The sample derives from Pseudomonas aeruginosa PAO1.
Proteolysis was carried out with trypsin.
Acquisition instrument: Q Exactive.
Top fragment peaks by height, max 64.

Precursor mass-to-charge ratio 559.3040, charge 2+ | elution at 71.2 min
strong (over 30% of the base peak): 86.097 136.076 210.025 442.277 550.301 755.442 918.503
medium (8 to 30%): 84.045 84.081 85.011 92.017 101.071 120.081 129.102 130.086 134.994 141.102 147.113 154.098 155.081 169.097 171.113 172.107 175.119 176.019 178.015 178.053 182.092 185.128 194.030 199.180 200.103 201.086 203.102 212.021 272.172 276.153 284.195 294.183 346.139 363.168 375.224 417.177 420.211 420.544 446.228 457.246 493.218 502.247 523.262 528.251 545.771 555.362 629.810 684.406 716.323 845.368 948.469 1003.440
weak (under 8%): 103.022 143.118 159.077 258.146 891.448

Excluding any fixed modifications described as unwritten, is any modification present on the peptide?
Negative.

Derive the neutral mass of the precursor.
1116.593 Da, obtained as 2 × (m/z − 1.00728).

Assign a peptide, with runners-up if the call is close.
#1 QAYAELPVAR (prob. 99%)

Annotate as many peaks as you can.
84.045,imm. E-18
86.097,imm. L/I
101.071,a1
136.076,imm. Y
172.107,a2
175.119,y1
182.092,b2-18
200.103,b2
201.086,internal AE
346.139,b3-17
363.168,b3
417.177,b4-17
442.277,y4
550.301,precursor-18^2+
555.362,y5
684.406,y6
755.442,y7
918.503,y8
Looks chimeric with: LGTEGSDYFK, charge 2, m/z 558.76; its peaks: y1 147.113, b2 171.113, y2 294.183, y3 457.246, y6 716.323, y7 845.368, y9 1003.440